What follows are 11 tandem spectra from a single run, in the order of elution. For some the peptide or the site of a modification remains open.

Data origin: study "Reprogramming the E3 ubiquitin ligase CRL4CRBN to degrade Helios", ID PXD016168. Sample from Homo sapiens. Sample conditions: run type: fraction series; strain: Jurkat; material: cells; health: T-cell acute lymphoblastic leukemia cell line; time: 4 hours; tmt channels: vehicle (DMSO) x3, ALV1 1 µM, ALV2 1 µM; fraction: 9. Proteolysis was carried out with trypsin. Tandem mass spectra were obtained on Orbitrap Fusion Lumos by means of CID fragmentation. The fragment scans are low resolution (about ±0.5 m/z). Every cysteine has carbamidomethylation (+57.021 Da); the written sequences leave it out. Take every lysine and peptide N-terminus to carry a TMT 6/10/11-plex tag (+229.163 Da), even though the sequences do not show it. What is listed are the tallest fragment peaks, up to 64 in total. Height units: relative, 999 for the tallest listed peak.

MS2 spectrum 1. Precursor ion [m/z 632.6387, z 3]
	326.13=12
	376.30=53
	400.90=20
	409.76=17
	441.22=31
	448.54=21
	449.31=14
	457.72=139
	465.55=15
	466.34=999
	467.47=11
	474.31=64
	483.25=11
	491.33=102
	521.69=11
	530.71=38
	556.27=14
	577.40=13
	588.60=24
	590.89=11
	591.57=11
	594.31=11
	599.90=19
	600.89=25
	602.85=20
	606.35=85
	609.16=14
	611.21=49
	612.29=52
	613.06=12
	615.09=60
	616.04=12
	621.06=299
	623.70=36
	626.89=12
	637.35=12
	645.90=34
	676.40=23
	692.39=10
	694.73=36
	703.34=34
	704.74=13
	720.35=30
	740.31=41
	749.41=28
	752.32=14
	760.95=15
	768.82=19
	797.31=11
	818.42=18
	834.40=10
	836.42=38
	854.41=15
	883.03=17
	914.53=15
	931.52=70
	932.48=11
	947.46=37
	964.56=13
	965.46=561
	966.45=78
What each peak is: y1 (376.30), y2 (491.33), y3 (606.35), y4 (720.35), y6 (931.52), y6^2 (466.34), y7^2 (530.71), b5 (749.41), b6 (836.42), b7 (965.46), b10^2 (645.90), b7-H2O (947.46), y6-NH3^2 or y6-H2O^2 (457.72), y6 iso1 (932.48), b7 iso1 (966.45)
Top hit: FAEDGSEPNNDDK [high]
PTMs: only the fixed ones; Elemental formula: C74[13C]8H124N18[15N]2O31; Mass error: -0.4 ppm; Matched intensity: 65%; Species: Homo sapiens

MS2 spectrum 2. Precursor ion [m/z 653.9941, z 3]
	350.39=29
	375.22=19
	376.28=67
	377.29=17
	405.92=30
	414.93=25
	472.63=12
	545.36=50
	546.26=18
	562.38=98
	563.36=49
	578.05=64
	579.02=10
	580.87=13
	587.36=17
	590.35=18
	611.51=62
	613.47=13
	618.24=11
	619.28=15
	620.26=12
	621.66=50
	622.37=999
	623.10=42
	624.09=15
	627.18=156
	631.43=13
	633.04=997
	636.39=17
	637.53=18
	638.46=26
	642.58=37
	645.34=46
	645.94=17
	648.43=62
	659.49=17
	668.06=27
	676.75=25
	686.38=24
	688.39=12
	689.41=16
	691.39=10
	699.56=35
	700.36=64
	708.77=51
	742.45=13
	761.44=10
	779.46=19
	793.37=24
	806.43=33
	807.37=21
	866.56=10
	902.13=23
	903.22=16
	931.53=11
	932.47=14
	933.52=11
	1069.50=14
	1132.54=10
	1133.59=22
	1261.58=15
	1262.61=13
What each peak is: y1 (376.28), y2 (562.38), y3^2 (350.39), y4^2 (414.93), y7^2 (578.05), b3 (545.36), b5 (806.43), b9-H2O^2 (622.37), y1 iso1 (377.29), b3 iso1 (546.26), y2 iso1 (563.36), b5 iso1 (807.37)
Top hit: SLDNM(ox)PNDEHWK [fairly high]
PTMs: oxidation on M5; Elemental formula: C79[13C]8H132N20[15N]2O27S; Mass error: +2.2 ppm; Matched intensity: 40%; Species: Homo sapiens

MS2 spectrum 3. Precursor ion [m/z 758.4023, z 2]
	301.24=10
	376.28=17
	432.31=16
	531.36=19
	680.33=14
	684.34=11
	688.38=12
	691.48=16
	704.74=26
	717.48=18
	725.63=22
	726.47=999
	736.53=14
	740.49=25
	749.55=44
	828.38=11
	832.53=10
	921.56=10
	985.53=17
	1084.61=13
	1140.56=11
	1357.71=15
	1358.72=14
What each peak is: y1 (376.28), b1 (301.24), b2 (432.31), b3 (531.36), b8 (1140.56), precursor-H2O^2 (749.55)
Top hit: AMVTETM(ox)MK [low]; alternatively AMVTETMM(ox)K [low]
Localization is not certain.
Species: Homo sapiens

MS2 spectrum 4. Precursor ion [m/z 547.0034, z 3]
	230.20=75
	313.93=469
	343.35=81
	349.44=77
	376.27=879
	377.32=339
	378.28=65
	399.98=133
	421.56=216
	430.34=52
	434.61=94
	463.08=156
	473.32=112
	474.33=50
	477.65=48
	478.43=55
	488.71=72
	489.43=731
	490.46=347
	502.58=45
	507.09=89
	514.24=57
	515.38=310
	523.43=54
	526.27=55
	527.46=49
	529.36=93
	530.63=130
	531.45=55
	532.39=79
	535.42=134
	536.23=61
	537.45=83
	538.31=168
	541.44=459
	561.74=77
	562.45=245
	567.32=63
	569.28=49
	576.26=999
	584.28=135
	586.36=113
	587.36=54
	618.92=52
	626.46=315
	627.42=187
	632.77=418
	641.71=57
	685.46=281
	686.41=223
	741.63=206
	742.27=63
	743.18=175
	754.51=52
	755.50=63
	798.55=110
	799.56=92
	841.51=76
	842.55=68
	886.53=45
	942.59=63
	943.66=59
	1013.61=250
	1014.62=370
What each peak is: y1 (376.27), y2 (489.43), y3 (626.46), y3^2 (313.93), y4^2 (349.44), y5 (754.51), y6 (841.51), y6^2 (421.56), y9^2 (584.28), b2 (473.32), b3 (586.36), b4 (685.46), b4^2 (343.35), b5 (798.55), b5^2 (399.98), b7 (942.59), b8 (1013.61), b9^2 (576.26), b10^2 (632.77), b3-NH3 (569.28), b7-H2O^2 (463.08), b3 iso1 (587.36)
Top hit: QDIVLSGAHIK [high]
PTMs: only the fixed ones; Elemental formula: C68[13C]8H129N17[15N]2O20; Mass error: +0.8 ppm; Matched intensity: 53%; Species: Homo sapiens

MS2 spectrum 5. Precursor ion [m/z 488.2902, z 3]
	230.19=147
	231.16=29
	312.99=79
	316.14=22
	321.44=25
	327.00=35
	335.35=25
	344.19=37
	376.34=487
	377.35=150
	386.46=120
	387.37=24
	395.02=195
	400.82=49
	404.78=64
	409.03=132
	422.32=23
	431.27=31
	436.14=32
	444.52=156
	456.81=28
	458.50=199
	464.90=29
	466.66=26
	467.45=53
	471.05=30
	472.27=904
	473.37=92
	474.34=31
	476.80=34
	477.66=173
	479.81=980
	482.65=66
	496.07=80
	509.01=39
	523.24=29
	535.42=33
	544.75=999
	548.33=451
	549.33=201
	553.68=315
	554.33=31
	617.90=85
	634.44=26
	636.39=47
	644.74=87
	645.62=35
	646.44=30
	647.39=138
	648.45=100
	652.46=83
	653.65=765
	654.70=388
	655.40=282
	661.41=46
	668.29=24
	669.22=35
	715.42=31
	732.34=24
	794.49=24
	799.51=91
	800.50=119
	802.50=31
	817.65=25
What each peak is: y1 (376.34), y3 (548.33), y4 (647.39), y5 (794.49), b1 (386.46), b4^2 (409.03), b5^2 (458.50), b7^2 (544.75), b3-NH3 (652.46), y1 iso1 (377.35), b1 iso1 (387.37), y3 iso1 (549.33)
Top hit: RPWFVGDK [fairly high]
PTMs: only the fixed ones; Elemental formula: C64[13C]8H109N15[15N]2O15; Mass error: -0.7 ppm; Matched intensity: 33%; Species: Homo sapiens

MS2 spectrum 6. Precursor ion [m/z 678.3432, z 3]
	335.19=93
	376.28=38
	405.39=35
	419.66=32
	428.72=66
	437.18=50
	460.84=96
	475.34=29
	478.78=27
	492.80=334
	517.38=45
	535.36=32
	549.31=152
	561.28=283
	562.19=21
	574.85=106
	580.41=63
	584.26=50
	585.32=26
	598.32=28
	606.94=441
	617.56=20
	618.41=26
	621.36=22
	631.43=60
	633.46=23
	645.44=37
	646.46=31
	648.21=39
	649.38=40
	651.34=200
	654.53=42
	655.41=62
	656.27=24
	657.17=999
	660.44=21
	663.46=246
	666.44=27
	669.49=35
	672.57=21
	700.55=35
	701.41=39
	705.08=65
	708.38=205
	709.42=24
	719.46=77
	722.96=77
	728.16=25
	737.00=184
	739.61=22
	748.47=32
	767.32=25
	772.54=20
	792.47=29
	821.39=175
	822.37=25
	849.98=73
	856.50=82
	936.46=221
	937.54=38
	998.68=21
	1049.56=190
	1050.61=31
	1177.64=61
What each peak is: y2 (335.19), y4 (561.28), y5 (708.38), y6 (821.39), y7 (936.46), y8 (1049.56), y9 (1177.64), b3 (618.41), b4 (719.46), b5 (856.50), b6^2 (492.80), b7^2 (549.31), b8^2 (606.94), b9^2 (663.46), b10^2 (737.00), b12^2 (849.98), b4-H2O (701.41), y4 iso1 (562.19), y5 iso1 (709.42), y6 iso1 (822.37), y7 iso1 (937.54), y8 iso1 (1050.61)
Top hit: M(ox)QLTHQLDLFPECR [high]
PTMs: oxidation on M1; Elemental formula: C85[13C]4H142N23[15N]O26S2; Mass error: +0.2 ppm; Matched intensity: 52%; Species: Homo sapiens

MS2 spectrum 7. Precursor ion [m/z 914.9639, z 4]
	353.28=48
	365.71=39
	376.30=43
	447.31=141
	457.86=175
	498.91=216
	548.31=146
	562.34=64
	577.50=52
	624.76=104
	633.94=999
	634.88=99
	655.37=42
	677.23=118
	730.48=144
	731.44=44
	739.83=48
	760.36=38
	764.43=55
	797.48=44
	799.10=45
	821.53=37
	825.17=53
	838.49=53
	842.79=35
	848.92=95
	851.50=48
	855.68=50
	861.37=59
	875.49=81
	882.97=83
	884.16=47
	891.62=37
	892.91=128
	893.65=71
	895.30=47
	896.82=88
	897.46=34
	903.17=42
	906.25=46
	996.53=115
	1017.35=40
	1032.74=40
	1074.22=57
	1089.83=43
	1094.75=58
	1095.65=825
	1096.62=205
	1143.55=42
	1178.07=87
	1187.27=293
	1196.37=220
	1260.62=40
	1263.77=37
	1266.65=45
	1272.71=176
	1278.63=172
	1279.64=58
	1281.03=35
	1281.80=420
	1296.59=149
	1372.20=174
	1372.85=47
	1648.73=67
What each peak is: y1 (376.30), y2 (447.31), y3 (562.34), y5 (730.48), y5^2 (365.71), y7^2 (457.86), y11 (1266.65), y11^2 (633.94), y12^2 (677.23), y14^2 (764.43), y16^2 (851.50), y21^2 (1074.22), y26^2 (1281.80), b3 (577.50), b5 (797.48), b7 (996.53), b7^2 (498.91), b8 (1095.65), b8^2 (548.31), b23^2 (1196.37), b27^2 (1372.20), y17-H2O^2 (892.91), y26-H2O^2 (1272.71), b22-H2O^2 (1143.55), b23-H2O^2 (1187.27), y5 iso1 (731.44), b8 iso1 (1096.62)
Top hit: AYLGYQAVPSGSSGSLSTSSSSSPPGTPSPADAK [fairly high]
PTMs: only the fixed ones; Elemental formula: C152[13C]8H252N38[15N]2O57; Mass error: +0.2 ppm; Matched intensity: 69%; Species: Homo sapiens

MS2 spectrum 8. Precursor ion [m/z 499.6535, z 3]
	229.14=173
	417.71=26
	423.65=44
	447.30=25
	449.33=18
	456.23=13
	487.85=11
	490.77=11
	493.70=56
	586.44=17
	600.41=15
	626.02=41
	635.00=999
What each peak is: y2 (229.14), b3 (600.41), b7^2 (635.00), b6-H2O^2 (447.30), b7-H2O^2 (626.02), precursor-H2O^3 (493.70)
Top hit: QLEPTLKPL [fairly high]
PTMs: only the fixed ones; Elemental formula: C64[13C]8H123N13[15N]2O18; Mass error: +0.5 ppm; Matched intensity: 90%; Species: Homo sapiens

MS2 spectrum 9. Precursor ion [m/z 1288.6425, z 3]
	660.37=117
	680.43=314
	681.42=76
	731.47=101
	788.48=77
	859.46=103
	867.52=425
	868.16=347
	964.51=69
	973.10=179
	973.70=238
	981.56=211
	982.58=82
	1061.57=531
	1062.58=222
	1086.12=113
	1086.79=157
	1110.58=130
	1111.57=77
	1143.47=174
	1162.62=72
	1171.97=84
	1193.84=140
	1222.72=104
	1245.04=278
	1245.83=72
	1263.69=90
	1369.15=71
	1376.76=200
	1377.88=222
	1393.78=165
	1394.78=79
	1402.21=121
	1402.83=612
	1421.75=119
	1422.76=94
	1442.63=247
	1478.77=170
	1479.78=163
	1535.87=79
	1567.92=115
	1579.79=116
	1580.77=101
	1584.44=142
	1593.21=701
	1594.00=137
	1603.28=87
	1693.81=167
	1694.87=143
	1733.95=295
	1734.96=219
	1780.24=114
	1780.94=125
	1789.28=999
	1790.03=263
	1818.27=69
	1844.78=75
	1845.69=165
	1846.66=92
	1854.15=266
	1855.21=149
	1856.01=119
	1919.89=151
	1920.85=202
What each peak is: y5 (680.43), y7 (981.56), y8 (1110.58), y11 (1421.75), y12 (1478.77), y13 (1579.79), y14 (1693.81), y16 (1919.89), y19^2 (1245.04), y22^2 (1402.21), y27^2 (1603.28), b6 (660.37), b7 (731.47), b8 (788.48), b9 (859.46), b11 (1061.57), b12 (1162.62), b13 (1263.69), b14 (1376.76), b15 (1733.95), b15^2 (867.52), b17^2 (973.10), b19^2 (1086.12), b20^2 (1143.47), b21^2 (1193.84), b25^2 (1377.88), b26^2 (1442.63), b28^2 (1593.21), b32^2 (1845.69), y7-NH3 (964.51), y32^2 or b31^2 (1789.28), y5 iso1 (681.42), y7 iso1 (982.58), b11 iso1 (1062.58), y8 iso1 (1111.57), y11 iso1 (1422.76), y12 iso1 (1479.78), y13 iso1 (1580.77), y14 iso1 (1694.87), b15 iso1 (1734.96), y16 iso1 (1920.85)
Top hit: GSGTGAAGASDTTIKPNPENTGPTLEWDNYDLR [high]
PTMs: only the fixed ones; Elemental formula: C160[13C]8H261N43[15N]2O59; Mass error: +1.1 ppm; Matched intensity: 69%

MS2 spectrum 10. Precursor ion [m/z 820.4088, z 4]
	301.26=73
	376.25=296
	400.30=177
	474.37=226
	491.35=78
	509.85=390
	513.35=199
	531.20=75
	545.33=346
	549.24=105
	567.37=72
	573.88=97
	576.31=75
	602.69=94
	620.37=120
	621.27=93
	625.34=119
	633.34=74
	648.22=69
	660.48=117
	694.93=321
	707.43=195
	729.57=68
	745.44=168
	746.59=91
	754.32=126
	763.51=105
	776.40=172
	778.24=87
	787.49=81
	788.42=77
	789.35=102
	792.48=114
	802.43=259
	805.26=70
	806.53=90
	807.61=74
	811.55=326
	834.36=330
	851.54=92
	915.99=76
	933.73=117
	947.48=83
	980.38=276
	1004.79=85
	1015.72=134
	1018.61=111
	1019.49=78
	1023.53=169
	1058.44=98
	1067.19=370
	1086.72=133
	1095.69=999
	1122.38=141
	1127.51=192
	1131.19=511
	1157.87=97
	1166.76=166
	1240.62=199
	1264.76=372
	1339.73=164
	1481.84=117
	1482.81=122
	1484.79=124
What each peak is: y14^2 (851.54), y15^2 (915.99), y16^2 (980.38), y17^2 (1023.53), y18^2 (1067.19), y19^2 (1095.69), y20^2 (1131.19), y21^2 (1166.76), y21^3 (778.24), b5 (763.51), b6 (834.36), b7 (947.48), b7^2 (474.37), b8 (1018.61), b8^2 (509.85), b9^2 (545.33), b14^2 (789.35), b20^2 (1127.51), y12-NH3 (1484.79), y19-H2O^2 (1086.72), b5-H2O (745.44), b5-H2O iso1 (746.59), b8 iso1 (1019.49)
Top hit: ETDTSALAAGSSQEVTYAQLDHWALTQR [fairly high]
PTMs: only the fixed ones; Elemental formula: C138[13C]4H221N38[15N]O50; Mass error: +0.2 ppm; Matched intensity: 48%; Species: Homo sapiens

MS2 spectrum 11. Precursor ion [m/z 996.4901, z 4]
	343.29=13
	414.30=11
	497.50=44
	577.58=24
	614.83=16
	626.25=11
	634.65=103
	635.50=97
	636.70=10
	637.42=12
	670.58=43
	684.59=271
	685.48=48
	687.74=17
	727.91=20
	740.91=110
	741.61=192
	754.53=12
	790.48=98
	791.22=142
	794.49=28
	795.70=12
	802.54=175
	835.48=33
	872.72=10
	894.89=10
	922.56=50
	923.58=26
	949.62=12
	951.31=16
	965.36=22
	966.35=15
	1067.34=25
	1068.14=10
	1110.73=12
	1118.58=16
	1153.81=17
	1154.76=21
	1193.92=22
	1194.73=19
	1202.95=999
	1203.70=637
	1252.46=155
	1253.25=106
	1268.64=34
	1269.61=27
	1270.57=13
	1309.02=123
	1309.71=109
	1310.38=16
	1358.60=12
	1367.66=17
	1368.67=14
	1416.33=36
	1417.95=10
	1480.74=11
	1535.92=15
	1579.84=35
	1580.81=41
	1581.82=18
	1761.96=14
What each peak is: y18^2 (1067.34), y21^2 (1202.95), y21^3 (802.54), y22^2 (1252.46), y22^3 (835.48), y23^2 (1309.02), b1 (343.29), b5 (794.49), b6 (922.56), b7^2 (497.50), b8^2 (577.58), b9 (1268.64), b10 (1367.66), b10^2 (684.59), b11 (1480.74), b12 (1579.84), b12^2 (790.48), y19^3 or b11^2 (740.91), b6 iso1 (923.58), b9 iso1 (1269.61), b10 iso1 (1368.67), b12 iso1 (1580.81)
Top hit: LAGYCQACDVLVPSSDSTSQQLTPYSQVHICLR [fairly high]
PTMs: only the fixed ones; Elemental formula: C167[13C]4H273N46[15N]O56S3; Mass error: +2.2 ppm; Matched intensity: 55%; Species: Homo sapiens